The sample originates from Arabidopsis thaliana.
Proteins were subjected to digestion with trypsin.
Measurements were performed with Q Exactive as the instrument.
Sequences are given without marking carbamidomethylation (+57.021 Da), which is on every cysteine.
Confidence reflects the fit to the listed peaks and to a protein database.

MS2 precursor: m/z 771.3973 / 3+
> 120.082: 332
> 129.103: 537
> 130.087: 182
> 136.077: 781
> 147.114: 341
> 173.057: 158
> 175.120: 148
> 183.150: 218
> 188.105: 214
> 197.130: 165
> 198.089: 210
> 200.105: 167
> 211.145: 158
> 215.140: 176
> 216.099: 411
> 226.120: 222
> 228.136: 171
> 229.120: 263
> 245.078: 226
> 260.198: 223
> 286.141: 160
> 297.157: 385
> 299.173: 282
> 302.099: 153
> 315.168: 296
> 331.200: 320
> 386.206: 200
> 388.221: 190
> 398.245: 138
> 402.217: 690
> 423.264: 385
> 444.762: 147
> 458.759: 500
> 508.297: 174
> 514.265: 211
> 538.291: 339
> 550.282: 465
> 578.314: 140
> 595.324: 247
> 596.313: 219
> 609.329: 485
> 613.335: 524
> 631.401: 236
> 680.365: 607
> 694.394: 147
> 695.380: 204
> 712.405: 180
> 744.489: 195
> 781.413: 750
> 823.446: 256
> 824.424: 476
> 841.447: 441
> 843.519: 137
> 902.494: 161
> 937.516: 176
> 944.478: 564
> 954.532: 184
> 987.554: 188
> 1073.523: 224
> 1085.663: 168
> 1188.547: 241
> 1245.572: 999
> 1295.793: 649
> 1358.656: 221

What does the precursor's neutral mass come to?
It is 2311.170 Da, since (m/z − 1.00728) × 3 gives that value.

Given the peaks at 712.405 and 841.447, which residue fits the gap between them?
Between the peaks lies a gap of 129.042, matching glutamate (E), for which the residue mass is 129.043.

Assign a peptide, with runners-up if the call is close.
NTVAQVVEILGDEYTAADYLK
Conf.: 0.99

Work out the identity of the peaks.
1245.572 y11, 136.077 Y immonium, 781.413 y7, 680.365 y6, 944.478 y8, 129.103 y1-H2O, 613.335 b6, 609.329 y5, 824.424 b8-NH3, 841.447 b8, 216.099 b2, 297.157 b3-H2O, 423.264 y3, 147.114 y1, 538.291 y4, 315.168 b3, 299.173 int VAQ, 229.120 int VE, 595.324 b6-H2O, 1188.547 y10, 245.078 int DE, 1073.523 y9, 260.198 y2, 1358.656 y12, 596.313 b6-NH3, 188.105 a2, 514.265 b5, 198.089 b2-H2O, 695.380 b7-NH3, 386.206 b4, 954.532 b9, 130.087 y1-NH3, 712.405 b7, 228.136 int QV, 200.105 int AQ, 286.141 int LGD, 173.057 int GD, 302.099 int GDE, 694.394 b7-H2O, 398.245 int VAQV